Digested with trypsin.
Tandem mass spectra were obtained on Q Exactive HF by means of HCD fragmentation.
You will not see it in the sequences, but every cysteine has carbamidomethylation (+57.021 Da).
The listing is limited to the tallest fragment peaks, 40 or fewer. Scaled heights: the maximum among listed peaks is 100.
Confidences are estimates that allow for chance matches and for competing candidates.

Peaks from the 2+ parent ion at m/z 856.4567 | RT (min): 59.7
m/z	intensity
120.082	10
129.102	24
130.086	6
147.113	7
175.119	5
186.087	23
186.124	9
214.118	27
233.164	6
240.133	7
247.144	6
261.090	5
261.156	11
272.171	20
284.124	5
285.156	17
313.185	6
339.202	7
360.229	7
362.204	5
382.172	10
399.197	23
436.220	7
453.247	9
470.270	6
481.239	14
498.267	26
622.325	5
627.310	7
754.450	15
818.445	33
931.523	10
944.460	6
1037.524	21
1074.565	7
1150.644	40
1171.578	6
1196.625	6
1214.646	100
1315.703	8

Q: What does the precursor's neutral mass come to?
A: Multiplying (m/z − 1.00728) by 2 gives a neutral mass of 1710.899 Da.

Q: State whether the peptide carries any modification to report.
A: Yes. On the peptide: oxidation on M12.

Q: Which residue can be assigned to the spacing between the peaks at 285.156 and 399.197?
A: Delta = 114.041; match: asparagine (N) (residue mass 114.043).

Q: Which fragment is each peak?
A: 147.11: y1 +K, 362.20: y3 +QS, 622.33: y5 +M[+15.9949]L, 818.45: y7 +PV, 931.52: y8 +I, 1214.65: y11 +PAD, 186.09: b2 +AN, 285.16: b3 +V, 399.20: b4 +N, 498.27: b5 +V, 129.10: y1-H2O, 130.09: y1-NH3, 754.45: y7-CH4SO, 1150.64: y11-CH4SO, 1196.63: y11-H2O, 382.17: b4-NH3, 481.24: b5-NH3, 470.27: a5, 186.12: int(NV-CO), 214.12: int(NV), 284.12: int(PAD), 313.19: int(VNV)

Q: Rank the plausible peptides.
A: ANVNVPADIPVM[+15.9949]LQSK
Reliability: confident, 99%
Runners-up: none